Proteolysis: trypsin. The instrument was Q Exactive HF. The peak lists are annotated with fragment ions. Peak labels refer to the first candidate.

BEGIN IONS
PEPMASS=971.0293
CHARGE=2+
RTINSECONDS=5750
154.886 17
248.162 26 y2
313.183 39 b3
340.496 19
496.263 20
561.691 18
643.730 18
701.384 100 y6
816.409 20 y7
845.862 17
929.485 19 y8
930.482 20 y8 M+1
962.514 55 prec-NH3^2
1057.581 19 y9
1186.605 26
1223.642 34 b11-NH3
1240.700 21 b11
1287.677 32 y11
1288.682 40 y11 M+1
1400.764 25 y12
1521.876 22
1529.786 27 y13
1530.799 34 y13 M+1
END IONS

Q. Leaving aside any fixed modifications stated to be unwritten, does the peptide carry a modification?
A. No modifications to list.

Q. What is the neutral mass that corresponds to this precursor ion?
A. 1940.044 Da; that is (m/z − 1.00728) times 2.

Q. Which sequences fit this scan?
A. QALVELTEKLDPVQETK
How sure: 99%